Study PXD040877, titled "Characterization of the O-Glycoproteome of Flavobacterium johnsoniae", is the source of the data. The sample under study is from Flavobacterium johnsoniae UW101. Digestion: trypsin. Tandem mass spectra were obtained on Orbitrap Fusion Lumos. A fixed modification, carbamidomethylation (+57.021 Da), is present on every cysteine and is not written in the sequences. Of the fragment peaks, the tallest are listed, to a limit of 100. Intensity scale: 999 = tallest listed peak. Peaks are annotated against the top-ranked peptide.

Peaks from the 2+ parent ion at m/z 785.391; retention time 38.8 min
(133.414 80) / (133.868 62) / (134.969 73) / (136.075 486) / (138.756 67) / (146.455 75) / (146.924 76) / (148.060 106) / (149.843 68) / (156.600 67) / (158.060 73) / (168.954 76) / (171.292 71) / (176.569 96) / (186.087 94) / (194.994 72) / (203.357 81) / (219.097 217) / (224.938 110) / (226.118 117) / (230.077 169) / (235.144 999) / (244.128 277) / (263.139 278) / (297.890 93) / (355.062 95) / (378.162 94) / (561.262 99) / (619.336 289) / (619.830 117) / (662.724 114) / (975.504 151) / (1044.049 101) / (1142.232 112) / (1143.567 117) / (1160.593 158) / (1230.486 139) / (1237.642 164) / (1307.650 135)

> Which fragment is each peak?
136.075 -> imm Y, 148.060 -> y1, 186.087 -> internal NA, 219.097 -> y2, 230.077 -> internal DN, 235.144 -> a2, 244.128 -> internal DK, 263.139 -> b2, 378.162 -> b3, 619.336 -> b5, 1237.642 -> b10, 1307.650 -> y11

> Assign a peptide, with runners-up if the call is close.
#1 YVDKIKDFLDNAE (99%)